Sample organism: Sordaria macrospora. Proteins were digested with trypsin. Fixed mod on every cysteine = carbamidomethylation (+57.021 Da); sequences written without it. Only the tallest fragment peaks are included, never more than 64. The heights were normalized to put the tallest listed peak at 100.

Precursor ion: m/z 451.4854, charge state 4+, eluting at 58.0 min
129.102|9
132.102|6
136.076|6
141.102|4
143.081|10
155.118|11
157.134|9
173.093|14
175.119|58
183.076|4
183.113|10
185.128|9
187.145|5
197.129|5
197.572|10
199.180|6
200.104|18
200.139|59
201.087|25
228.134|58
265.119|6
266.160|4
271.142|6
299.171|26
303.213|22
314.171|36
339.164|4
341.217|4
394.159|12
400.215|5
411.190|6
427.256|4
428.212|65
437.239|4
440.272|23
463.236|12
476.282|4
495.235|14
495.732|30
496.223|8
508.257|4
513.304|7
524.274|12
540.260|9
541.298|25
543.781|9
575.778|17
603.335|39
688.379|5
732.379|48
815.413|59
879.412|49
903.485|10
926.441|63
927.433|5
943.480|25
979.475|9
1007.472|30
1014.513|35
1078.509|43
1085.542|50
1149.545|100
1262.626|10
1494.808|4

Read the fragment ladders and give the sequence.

The precursor m/z of 451.4854 at charge 4+ translates to a neutral mass of 1801.912 Da.

y series, C-terminal end first, starting from the mass of water plus a proton (19.018):
y1 175.119: +156.101 = R
y2 303.213: +128.094 = K
y3 440.272: +137.059 = H
y4 603.335: +163.063 = Y
y5 732.379: +129.044 = E
y6 879.412: +147.033 = M(+15.99)
y7 1007.472: +128.060 = Q
y8 1078.509: +71.037 = A
y9 1149.545: +71.036 = A
y10 1262.626: +113.081 = L/I
Subtracting the last y ion from MH+: 540.29 = unidentified residues

Stepping through the b ions from the N-terminus, beginning from a proton (1.007):
b2 228.134: +227.127 = a gap consistent with A + R, or L/I + N, or Q + V
b3 299.171: +71.037 = A
b4 428.212: +129.041 = E
b5 541.298: +113.086 = L/I

Result: (227.127 Da)AELLAAQM[+15.9949]EYHKR, incomplete where a mass is shown. L = Leu or Ile.

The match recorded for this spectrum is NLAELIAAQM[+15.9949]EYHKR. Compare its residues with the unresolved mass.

Gap 227.127 -> NL (227.127)
The whole peptide comes to 1801.915 Da, against 1801.912 measured.

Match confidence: 99%
Fragment ions:
136.08  imm(Y)
143.08  AA internal
157.13  LA-CO internal
173.09  AE-CO internal
175.12  y1
183.08  AE-H2O internal
185.13  LA internal
200.10  AQ internal
200.14  a2
201.09  AE internal
228.13  b2
266.16  HK internal
271.14  AAQ internal
299.17  b3
303.21  y2
314.17  LAE internal
411.19  b4-NH3
427.26  LAEL internal
428.21  b4
440.27  y3
495.24  y7-H2O²⁺
513.30  a5
524.27  b5-NH3
541.30  b5
603.34  y4
732.38  y5
815.41  y6-CH4SO
879.41  y6
1007.47  y7
1014.51  y8-CH4SO
1078.51  y8
1085.54  y9-CH4SO
1149.55  y9
1262.63  y10